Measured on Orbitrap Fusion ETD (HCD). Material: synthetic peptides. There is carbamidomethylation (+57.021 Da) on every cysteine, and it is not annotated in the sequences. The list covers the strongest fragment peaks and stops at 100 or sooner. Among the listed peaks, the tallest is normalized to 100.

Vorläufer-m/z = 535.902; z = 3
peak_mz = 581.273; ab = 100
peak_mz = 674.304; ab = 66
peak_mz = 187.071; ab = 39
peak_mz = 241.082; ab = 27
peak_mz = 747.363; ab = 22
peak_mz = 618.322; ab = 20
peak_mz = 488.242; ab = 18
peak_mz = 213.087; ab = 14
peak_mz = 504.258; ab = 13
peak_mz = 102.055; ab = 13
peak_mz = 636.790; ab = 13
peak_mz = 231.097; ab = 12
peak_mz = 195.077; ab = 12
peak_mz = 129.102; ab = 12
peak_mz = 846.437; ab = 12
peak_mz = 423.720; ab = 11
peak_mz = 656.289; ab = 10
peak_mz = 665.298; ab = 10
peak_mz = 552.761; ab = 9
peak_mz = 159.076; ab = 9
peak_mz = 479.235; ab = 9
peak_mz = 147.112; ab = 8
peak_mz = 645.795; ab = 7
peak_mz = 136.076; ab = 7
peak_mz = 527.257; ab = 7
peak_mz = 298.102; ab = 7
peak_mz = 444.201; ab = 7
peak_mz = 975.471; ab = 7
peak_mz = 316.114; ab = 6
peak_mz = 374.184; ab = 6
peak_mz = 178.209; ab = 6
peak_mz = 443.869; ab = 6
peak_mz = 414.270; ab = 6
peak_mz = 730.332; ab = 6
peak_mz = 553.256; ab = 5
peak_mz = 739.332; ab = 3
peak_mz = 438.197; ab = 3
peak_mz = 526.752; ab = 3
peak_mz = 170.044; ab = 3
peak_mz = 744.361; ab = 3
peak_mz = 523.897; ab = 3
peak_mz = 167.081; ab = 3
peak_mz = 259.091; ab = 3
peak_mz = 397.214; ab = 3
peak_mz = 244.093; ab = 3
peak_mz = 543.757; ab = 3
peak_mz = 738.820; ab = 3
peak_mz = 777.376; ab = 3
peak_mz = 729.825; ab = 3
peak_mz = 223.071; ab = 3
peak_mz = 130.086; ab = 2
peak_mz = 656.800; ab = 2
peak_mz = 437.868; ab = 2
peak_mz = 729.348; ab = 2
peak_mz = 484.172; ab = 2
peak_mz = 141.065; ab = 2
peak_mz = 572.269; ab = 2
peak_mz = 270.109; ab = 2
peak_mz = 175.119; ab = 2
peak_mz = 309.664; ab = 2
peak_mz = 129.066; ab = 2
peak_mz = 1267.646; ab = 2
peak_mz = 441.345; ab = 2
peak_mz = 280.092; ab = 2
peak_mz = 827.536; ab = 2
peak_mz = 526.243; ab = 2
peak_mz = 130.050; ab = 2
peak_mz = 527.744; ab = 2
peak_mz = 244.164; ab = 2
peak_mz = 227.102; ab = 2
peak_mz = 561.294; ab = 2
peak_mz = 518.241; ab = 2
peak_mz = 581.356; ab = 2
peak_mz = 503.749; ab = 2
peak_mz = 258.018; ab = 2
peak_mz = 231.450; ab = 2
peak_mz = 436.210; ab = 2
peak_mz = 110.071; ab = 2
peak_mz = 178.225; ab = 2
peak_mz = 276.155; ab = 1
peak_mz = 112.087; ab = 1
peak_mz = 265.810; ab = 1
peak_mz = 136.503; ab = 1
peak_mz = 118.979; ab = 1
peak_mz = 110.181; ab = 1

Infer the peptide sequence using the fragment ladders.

The neutral mass calculated from the precursor m/z 535.902 and charge 3+ is 1604.684 Da.

y ladder, read from the C-terminal end, beginning with water plus a proton (19.018):
y1 147.112: +128.094 = K
y2 276.155: +129.043 = E
y4 561.294: +285.139 = possibly E + R, or V + W
y5 618.322: +57.028 = G
y6 747.363: +129.041 = E
y7 846.437: +99.074 = V
y8 975.471: +129.034 = E
Subtracting the last y ion from MH+: 630.22 = unidentified residues

From the N-terminus, the b series, with one proton (1.007) as its origin:
b2 259.091: +258.084 = maybe E + E
b3 316.114: +57.023 = G

Between the cleavages of b 316.114 and y 975.471, by the precursor mass: 315.11 = possibly E + W

What the steps support is [258.084 Da]G[315.11 Da]EVEG[285.139 Da]EK; they leave the rest open.

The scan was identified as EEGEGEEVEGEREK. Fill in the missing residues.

The gap of 258.084 is EE, calculated 258.085.
The gap of 315.11 is EGE, calculated 315.107.
The gap of 285.139 is ER, calculated 285.144.
Peptide mass: 1604.680 Da (calculated).

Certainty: secure
Annotation: y(10) 2+ = 581.273 | y(12) 2+ = 674.304 | int EG = 187.071 | b(2)-H2O = 241.082 | y(6) = 747.363 | y(5) = 618.322 | y(8) 2+ = 488.242 | a(1) = 102.055 | y(11)-H2O 2+ = 636.790 | a(2) = 231.097 | y(1)-H2O = 129.102 | y(7) = 846.437 | y(7) 2+ = 423.720 | y(12)-H2O 2+ = 665.298 | y(9) 2+ = 552.761 | int EG-CO = 159.076 | y(8)-H2O 2+ = 479.235 | y(1) = 147.112 | y(11) 2+ = 645.795 | b(3)-H2O = 298.102 | y(8) = 975.471 | b(3) = 316.114 | y(6) 2+ = 374.184 | y(6)-NH3 = 730.332 | y(9) 2+ isotope = 553.256 | y(13) 2+ isotope = 739.332 | b(2) = 259.091 | int GEG = 244.093 | y(9)-H2O 2+ = 543.757 | y(13) 2+ = 738.820 | y(13)-H2O 2+ = 729.825 | y(1)-NH3 = 130.086 | y(6)-H2O = 729.348 | b(5)-H2O = 484.172 | y(10)-H2O 2+ = 572.269 | y(5) 2+ = 309.664 | y(4) = 561.294 | y(2) = 276.155 | imm. R-NH3 = 112.087